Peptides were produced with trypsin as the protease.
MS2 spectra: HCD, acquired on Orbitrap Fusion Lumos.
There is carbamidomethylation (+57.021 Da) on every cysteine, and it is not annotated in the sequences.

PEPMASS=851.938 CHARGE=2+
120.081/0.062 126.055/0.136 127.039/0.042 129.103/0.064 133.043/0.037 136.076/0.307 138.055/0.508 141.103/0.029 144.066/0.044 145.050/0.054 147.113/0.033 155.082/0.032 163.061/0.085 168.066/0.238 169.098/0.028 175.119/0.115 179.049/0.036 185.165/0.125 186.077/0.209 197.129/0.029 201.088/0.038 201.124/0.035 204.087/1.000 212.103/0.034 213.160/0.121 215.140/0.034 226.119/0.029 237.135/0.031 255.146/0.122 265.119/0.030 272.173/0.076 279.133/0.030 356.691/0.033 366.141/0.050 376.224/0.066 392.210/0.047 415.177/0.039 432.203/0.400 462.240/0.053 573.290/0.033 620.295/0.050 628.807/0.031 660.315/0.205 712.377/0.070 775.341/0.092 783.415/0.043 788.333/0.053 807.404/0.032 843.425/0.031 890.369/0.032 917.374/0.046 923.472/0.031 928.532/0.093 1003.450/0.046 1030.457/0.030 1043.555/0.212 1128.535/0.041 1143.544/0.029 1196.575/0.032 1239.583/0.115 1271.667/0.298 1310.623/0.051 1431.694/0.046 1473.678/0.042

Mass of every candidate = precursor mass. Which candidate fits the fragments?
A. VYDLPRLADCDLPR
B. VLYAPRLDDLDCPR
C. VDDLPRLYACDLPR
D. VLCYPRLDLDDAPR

Option B. Matched fragment ions of the b and y series: 7 for A, 14 for B, 5 for C and 4 for D.

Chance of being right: 99%
Assigned peaks:
175.119: y1+
272.173: y2+
432.203: y3+
660.315: y5+
775.341: y6+
890.369: y7+
1003.450: y8+
628.807: y10++
213.160: b2+
376.224: b3+
928.532: b8+
1043.555: b9+
1271.667: b11+
1431.694: b12+
255.146: y2-NH3+
415.177: y3-NH3+
1239.583: y10-NH3+
620.295: y10-NH3++
1310.623: y11-NH3+
1473.678: y12-NH3+
185.165: a2+
843.425: precursor-NH3++
141.103: int. AP-CO
169.098: int. AP
133.043: immonium C(cam)
136.076: immonium Y